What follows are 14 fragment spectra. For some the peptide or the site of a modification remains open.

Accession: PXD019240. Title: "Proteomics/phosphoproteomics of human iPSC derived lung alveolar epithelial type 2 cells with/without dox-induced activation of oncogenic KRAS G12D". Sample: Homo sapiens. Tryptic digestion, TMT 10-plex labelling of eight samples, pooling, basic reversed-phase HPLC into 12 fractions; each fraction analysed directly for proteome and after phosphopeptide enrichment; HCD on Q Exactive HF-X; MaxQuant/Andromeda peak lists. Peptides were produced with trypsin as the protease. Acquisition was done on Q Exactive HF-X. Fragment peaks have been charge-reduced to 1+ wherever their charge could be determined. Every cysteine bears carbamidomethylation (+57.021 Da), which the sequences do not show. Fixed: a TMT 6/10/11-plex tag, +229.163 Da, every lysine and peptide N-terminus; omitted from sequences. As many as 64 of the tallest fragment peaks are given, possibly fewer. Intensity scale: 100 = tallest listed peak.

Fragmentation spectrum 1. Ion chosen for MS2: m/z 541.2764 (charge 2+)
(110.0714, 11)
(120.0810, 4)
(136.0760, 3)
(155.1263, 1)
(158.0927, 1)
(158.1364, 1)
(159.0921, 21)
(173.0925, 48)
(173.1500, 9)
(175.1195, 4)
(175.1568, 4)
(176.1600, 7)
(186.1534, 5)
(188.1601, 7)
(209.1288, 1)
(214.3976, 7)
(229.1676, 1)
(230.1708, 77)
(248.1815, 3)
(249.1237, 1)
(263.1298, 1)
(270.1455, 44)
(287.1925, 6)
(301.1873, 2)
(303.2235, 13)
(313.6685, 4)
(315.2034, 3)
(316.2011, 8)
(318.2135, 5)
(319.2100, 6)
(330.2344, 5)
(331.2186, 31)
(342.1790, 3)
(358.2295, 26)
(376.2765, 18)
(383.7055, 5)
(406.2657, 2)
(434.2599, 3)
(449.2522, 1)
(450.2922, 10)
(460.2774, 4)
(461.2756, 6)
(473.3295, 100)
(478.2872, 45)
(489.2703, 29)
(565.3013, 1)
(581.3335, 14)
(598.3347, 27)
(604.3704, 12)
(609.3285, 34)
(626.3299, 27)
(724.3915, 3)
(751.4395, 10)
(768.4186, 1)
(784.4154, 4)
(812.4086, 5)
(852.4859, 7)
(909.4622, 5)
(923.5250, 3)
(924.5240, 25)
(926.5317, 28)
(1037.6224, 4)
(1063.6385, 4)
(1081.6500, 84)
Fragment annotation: nothing assigned
Proposed peptides: no reliable match

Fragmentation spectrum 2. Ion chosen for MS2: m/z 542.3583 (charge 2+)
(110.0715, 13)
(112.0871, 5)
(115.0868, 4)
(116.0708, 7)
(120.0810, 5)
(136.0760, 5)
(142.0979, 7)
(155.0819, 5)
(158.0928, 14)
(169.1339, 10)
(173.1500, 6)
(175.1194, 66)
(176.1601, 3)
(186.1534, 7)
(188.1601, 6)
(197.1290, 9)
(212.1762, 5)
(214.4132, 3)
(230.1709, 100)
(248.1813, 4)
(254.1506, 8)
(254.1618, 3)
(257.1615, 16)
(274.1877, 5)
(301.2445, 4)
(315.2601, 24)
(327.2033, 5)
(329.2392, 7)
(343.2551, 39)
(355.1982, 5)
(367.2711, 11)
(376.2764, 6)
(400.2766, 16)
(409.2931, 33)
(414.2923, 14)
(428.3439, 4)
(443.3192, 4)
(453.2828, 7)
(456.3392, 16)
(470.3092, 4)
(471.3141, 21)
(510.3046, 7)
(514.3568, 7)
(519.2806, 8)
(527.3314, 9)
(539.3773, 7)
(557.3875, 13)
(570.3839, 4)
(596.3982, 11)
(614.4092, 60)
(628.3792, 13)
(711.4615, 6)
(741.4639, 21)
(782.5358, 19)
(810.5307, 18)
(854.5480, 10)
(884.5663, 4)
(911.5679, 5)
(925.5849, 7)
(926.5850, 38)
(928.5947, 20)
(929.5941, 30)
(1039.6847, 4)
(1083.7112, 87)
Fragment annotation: 112.0871 [immonium R-NH3], 158.0928 [y(1)-NH3], 175.1194 [y(1)], 230.1709 [cleaved tag], 254.1506 [int. GPV], 257.1615 [y(2)-NH3], 274.1877 [y(2)], 315.2601 [a(1)], 343.2551 [b(1)], 355.1982 [int. TGPV], 428.3439 [a(2)], 453.2828 [y(4)-NH3], 456.3392 [b(2)], 470.3092 [y(4)], 510.3046 [y(5)-NH3], 527.3314 [y(5)], 539.3773 [b(3)-H2O], 557.3875 [b(3)], 596.3982 [b(4)-H2O], 614.4092 [b(4)], 628.3792 [y(6)], 711.4615 [b(5)], 741.4639 [y(7)], 782.5358 [a(6)], 810.5307 [b(6)], 1083.7112 [prec]
Proposed peptides:
1) LLTGPVVR, 80%
2) ILTGPVVR, 15%
Leucine and isoleucine cannot be told apart here.

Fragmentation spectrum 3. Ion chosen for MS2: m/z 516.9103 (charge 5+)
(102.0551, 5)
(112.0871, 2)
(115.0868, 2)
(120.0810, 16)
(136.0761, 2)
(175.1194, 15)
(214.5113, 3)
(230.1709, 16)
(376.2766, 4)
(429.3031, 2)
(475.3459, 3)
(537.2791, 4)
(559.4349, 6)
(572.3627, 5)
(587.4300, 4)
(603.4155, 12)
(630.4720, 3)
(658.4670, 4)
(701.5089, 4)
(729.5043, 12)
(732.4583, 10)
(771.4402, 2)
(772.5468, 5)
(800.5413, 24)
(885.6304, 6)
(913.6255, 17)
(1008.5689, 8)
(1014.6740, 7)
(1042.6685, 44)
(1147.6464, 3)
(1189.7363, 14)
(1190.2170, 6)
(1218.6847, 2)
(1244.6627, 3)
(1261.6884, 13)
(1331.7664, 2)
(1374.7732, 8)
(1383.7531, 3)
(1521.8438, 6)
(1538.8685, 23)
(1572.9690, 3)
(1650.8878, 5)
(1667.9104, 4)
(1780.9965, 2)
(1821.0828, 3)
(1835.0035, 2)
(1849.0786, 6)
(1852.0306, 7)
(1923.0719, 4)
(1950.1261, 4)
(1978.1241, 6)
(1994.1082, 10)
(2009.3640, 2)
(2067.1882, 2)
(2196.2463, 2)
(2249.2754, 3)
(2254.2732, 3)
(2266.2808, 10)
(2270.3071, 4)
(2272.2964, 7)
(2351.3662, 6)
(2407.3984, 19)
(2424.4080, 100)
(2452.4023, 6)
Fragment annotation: nothing assigned
Proposed peptides: unassigned

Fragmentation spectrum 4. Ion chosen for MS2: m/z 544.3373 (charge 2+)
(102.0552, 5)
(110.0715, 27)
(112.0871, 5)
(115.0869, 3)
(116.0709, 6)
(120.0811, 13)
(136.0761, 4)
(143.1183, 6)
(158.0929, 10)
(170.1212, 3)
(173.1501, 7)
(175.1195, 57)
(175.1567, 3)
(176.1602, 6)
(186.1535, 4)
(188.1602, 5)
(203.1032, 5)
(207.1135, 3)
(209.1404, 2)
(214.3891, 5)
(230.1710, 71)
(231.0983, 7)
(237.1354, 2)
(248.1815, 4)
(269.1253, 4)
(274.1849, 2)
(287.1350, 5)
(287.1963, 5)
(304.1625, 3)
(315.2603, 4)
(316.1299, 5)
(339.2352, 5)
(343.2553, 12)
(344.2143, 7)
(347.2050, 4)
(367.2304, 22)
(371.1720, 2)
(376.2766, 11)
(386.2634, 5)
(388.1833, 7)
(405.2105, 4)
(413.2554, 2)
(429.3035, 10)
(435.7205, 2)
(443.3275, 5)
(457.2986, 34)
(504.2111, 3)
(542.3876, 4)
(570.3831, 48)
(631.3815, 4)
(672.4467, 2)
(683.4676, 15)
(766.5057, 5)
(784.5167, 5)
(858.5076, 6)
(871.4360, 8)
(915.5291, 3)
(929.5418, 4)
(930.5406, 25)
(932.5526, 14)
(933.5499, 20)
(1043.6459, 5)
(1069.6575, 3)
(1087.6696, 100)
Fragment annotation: 102.0552 [immonium E], 112.0871 [immonium R-NH3], 158.0929 [y(1)-NH3], 175.1195 [y(1)], 230.1710 [cleaved tag], 287.1350 [y(2)-NH3], 287.1963 [b(1)], 304.1625 [y(2)], 344.2143 [b(2)], 388.1833 [y(3)-NH3], 405.2105 [y(3)], 429.3035 [a(3)], 457.2986 [b(3)], 542.3876 [a(4)], 570.3831 [b(4)], 631.3815 [y(5)], 683.4676 [b(5)], 766.5057 [b(6)-H2O], 784.5167 [b(6)], 1087.6696 [prec]
Proposed peptides:
1) GGILITER, 90%

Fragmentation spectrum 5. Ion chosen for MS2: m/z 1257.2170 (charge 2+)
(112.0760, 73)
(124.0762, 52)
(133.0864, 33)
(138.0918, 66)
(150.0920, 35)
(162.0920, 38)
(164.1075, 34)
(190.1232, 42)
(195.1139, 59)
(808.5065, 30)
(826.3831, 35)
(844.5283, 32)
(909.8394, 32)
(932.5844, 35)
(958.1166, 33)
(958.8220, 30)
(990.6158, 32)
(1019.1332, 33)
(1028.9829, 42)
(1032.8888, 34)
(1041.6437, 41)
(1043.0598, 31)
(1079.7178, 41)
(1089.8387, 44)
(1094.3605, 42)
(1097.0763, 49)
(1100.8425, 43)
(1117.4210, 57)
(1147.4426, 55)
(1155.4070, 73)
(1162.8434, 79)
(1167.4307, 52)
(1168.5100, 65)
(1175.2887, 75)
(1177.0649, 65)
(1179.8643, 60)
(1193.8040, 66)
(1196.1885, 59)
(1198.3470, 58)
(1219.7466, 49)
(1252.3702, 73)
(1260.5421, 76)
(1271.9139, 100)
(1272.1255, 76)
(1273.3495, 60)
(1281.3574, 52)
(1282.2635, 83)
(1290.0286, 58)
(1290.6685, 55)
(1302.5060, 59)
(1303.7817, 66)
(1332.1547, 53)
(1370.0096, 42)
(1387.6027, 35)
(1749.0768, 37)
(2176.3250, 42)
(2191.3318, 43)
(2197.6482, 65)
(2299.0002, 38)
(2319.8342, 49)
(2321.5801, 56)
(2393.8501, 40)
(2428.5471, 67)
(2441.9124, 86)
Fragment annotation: nothing assigned
Proposed peptides: unassigned

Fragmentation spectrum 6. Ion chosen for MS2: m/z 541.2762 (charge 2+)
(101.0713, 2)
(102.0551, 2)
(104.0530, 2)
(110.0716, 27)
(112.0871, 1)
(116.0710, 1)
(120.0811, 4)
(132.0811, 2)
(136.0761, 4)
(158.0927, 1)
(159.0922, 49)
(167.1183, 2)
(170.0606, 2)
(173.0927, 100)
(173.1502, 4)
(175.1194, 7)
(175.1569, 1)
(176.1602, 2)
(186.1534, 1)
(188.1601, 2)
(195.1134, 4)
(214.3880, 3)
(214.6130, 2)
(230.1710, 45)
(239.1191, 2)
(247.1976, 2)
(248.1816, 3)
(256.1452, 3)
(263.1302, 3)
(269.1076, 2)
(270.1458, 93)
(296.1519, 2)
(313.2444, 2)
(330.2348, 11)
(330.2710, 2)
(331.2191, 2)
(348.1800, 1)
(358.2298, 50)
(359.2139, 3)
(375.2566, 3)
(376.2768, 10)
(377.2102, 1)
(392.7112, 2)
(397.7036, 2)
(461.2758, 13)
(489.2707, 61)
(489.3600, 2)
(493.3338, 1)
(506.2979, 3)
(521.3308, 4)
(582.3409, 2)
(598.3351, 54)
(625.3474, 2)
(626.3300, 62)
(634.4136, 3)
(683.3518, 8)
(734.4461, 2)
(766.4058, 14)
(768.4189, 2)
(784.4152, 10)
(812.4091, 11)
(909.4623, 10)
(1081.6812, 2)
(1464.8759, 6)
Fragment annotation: nothing assigned
Proposed peptides: unidentified

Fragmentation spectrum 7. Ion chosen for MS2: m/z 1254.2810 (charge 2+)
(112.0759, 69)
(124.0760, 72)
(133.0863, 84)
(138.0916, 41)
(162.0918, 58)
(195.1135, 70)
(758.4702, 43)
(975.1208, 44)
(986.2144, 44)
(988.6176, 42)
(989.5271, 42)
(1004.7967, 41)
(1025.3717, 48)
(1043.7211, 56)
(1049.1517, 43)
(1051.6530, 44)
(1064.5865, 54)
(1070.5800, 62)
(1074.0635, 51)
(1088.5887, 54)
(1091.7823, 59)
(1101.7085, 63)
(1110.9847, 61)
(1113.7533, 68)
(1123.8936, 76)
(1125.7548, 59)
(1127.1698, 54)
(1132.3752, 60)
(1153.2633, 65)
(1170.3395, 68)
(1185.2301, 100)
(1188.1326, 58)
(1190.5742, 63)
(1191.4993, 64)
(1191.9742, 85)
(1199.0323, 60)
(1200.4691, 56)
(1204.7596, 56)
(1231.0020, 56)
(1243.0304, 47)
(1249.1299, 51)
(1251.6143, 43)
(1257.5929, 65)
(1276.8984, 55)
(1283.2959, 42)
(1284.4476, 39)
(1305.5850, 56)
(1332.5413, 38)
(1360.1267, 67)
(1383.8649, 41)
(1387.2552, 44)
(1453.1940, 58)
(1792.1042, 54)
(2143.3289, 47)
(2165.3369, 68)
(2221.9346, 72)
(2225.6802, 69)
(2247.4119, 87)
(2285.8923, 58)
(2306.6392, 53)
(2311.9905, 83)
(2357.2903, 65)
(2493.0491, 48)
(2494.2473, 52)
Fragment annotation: nothing assigned
Proposed peptides: unassigned

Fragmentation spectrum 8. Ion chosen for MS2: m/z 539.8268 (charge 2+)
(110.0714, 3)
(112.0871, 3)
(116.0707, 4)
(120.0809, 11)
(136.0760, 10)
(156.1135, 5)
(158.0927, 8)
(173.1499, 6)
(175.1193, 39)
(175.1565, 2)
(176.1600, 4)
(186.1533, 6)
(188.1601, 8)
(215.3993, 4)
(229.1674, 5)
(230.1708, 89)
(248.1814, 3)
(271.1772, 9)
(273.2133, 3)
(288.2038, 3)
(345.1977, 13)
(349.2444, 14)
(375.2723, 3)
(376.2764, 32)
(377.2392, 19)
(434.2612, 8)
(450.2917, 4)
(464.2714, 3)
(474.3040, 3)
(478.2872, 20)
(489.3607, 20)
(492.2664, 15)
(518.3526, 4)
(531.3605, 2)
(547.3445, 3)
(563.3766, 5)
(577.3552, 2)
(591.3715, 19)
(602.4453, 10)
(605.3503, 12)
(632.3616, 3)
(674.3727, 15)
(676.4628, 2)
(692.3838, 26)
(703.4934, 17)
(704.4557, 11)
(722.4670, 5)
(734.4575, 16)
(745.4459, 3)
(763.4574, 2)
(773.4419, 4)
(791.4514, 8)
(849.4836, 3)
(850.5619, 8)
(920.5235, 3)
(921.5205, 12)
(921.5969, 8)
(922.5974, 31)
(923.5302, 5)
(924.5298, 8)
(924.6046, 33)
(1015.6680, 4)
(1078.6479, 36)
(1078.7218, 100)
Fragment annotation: 112.0871 [immonium R-NH3], 120.0809 [immonium F], 158.0927 [y(1)-NH3], 175.1193 [y(1)], 230.1708 [cleaved tag], 271.1772 [y(2)-NH3], 288.2038 [y(2)], 345.1977 [b(1)], 464.2714 [a(2)], 474.3040 [y(4)], 492.2664 [b(2)], 577.3552 [a(3)], 605.3503 [b(3)], 674.3727 [b(4)-H2O], 692.3838 [b(4)], 734.4575 [y(6)], 763.4574 [a(5)], 773.4419 [b(5)-H2O], 791.4514 [b(5)], 1078.6479 [prec]
Proposed peptides:
1) DFISVLR, 85%

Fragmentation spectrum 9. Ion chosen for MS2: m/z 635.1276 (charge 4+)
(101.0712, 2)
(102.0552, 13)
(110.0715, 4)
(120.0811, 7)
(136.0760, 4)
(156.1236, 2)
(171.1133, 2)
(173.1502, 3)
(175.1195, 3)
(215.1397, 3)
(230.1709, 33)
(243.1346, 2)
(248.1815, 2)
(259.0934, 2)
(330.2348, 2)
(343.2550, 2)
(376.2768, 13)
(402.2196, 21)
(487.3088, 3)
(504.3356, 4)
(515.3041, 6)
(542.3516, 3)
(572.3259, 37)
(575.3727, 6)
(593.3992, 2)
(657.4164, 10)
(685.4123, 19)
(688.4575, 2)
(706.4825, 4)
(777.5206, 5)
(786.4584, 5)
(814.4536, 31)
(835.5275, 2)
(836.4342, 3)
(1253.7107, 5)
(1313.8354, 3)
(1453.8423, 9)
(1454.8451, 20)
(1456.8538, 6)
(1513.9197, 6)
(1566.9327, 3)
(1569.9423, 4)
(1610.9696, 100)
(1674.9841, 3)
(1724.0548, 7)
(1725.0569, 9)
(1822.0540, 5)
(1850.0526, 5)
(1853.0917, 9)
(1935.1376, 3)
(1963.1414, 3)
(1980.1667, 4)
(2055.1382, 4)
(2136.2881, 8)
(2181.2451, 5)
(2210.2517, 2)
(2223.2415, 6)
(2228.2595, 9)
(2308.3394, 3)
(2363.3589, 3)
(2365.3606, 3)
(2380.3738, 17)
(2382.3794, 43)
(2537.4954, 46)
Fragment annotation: nothing assigned
Proposed peptides: none found

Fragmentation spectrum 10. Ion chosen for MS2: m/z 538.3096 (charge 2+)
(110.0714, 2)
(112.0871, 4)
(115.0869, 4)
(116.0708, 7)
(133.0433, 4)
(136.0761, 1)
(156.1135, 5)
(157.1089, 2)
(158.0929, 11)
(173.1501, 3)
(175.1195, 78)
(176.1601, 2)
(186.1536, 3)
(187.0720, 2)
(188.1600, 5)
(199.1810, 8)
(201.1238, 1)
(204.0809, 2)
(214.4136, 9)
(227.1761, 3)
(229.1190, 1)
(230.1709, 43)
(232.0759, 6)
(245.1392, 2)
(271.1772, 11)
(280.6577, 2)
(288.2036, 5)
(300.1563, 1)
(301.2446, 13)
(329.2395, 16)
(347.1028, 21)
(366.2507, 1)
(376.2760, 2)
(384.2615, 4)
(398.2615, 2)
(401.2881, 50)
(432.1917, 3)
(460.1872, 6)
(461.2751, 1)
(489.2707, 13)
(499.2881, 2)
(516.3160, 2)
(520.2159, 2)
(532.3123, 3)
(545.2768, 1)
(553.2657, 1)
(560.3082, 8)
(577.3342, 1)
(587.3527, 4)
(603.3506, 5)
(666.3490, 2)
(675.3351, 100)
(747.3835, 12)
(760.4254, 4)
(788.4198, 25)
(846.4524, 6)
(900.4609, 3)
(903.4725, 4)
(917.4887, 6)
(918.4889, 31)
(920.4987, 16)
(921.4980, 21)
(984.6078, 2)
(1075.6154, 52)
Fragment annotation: 112.0871 [immonium R-NH3], 133.0433 [immonium C(cam)], 157.1089 [y(1)-H2O], 158.0929 [y(1)-NH3], 175.1195 [y(1)], 187.0720 [int. AD], 199.1810 [int. LI-CO], 201.1238 [int. DL-CO], 204.0809 [int. CA-CO], 227.1761 [int. LI], 229.1190 [int. DL], 230.1709 [cleaved tag], 232.0759 [int. CA], 271.1772 [y(2)-NH3], 288.2036 [y(2)], 300.1563 [int. ADL], 301.2446 [a(1)], 329.2395 [b(1)], 347.1028 [int. CAD], 384.2615 [y(3)-NH3], 401.2881 [y(3)], 460.1872 [int. CADL], 461.2751 [a(2)], 489.2707 [b(2)], 499.2881 [y(4)-NH3], 516.3160 [y(4)], 532.3123 [a(3)], 560.3082 [b(3)], 587.3527 [y(5)], 675.3351 [b(4)], 747.3835 [y(6)], 760.4254 [a(5)], 788.4198 [b(5)], 1075.6154 [prec]
Proposed peptides:
1) VCADLIR, 90%

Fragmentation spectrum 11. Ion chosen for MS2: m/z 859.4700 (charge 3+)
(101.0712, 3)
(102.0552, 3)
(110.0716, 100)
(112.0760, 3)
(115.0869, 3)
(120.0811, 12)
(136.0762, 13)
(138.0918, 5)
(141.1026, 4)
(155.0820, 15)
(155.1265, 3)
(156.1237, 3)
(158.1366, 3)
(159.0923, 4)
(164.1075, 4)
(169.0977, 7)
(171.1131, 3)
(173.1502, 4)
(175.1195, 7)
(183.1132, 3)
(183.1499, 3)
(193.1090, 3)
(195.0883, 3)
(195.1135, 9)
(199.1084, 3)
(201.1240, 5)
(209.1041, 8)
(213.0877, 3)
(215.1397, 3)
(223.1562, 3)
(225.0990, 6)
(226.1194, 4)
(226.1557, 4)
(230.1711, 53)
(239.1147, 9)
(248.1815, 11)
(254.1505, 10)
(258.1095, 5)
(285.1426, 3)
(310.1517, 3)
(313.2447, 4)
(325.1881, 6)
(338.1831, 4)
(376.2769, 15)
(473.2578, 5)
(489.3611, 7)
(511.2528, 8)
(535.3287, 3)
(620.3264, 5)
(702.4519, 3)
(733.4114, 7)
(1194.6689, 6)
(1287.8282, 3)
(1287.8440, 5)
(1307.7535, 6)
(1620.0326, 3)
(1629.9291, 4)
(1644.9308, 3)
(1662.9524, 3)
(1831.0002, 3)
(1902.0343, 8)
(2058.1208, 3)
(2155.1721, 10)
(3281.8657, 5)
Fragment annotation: nothing assigned
Proposed peptides: no peptide assigned

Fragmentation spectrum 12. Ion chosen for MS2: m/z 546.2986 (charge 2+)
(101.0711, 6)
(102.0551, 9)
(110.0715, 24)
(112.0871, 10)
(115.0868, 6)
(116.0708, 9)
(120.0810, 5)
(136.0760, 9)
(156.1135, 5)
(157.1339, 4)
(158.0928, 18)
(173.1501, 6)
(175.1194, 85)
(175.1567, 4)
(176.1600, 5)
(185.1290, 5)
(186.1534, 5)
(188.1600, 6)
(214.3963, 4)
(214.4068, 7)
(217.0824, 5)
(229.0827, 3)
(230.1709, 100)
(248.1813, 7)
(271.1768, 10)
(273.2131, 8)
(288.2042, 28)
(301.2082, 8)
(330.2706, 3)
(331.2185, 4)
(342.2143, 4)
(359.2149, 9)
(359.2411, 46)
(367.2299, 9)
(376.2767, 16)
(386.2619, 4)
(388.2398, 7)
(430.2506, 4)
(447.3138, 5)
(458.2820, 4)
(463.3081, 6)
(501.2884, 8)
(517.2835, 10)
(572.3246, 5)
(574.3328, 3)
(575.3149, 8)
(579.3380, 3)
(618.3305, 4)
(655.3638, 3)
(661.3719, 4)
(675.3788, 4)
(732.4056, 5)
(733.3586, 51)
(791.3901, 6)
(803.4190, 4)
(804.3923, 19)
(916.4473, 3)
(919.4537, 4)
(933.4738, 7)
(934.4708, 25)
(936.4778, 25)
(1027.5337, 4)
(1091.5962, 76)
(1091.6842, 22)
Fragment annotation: 102.0551 [immonium E], 112.0871 [immonium R-NH3], 158.0928 [y(1)-NH3], 175.1194 [y(1)], 230.1709 [cleaved tag], 271.1768 [y(2)-NH3], 273.2131 [a(1)], 288.2042 [y(2)], 301.2082 [b(1)], 342.2143 [y(3)-NH3], 359.2411 [y(3)], 388.2398 [b(2)], 517.2835 [b(3)], 575.3149 [y(5)], 618.3305 [b(4)], 733.3586 [b(5)], 791.3901 [y(7)], 804.3923 [b(6)], 1091.5962 [prec]
Proposed peptides:
1) ASETDALR, 90%

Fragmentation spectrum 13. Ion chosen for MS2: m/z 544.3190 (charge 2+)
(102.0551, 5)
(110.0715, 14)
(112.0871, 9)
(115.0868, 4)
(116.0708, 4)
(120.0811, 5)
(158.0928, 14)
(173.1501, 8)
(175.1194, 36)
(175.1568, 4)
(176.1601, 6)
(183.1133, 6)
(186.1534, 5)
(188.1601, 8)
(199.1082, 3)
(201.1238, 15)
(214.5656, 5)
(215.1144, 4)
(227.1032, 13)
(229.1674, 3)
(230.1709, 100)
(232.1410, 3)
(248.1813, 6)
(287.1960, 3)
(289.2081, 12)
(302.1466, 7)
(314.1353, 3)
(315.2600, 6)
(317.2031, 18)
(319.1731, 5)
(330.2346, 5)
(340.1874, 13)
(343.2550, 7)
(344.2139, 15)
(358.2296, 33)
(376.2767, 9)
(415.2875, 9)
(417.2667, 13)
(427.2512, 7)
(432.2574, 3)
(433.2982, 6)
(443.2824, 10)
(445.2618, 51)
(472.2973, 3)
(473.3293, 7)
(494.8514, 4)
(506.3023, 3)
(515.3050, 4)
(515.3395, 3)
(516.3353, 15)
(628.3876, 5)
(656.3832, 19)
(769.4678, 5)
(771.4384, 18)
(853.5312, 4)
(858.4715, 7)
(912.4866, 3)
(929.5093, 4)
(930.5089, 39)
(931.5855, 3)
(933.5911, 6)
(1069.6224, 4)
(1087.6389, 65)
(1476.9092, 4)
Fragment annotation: 102.0551 [immonium E], 112.0871 [immonium R-NH3], 158.0928 [y(1)-NH3], 175.1194 [y(1)], 215.1144 [y(2)-NH3], 230.1709 [cleaved tag], 232.1410 [y(2)], 289.2081 [a(1)], 302.1466 [y(3)-NH3], 317.2031 [b(1)], 319.1731 [y(3)], 340.1874 [int. PEI], 432.2574 [y(4)], 515.3050 [a(3)], 628.3876 [a(4)], 656.3832 [b(4)], 769.4678 [b(5)], 771.4384 [y(7)], 1087.6389 [prec]
Proposed peptides:
1) SPEIISGR, 75%

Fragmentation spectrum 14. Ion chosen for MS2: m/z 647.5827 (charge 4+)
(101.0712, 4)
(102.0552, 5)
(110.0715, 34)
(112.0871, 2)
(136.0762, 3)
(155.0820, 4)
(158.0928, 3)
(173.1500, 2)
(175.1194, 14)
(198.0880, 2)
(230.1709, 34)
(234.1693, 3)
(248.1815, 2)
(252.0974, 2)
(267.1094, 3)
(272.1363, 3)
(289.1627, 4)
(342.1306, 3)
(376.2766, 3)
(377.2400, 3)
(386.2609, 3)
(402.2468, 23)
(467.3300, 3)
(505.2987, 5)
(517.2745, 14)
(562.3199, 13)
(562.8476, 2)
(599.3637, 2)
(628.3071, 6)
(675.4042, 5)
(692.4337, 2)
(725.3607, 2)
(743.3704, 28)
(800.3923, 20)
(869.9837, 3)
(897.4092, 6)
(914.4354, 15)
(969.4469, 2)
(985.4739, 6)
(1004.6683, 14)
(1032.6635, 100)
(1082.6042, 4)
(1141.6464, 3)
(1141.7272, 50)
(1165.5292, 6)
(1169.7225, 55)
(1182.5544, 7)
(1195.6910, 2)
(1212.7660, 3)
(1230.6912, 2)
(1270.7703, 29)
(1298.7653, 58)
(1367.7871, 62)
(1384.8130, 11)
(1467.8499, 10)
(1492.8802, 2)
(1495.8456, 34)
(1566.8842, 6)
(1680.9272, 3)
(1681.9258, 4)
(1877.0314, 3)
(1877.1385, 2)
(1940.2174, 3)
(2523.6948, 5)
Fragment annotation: nothing assigned
Proposed peptides: no peptide assigned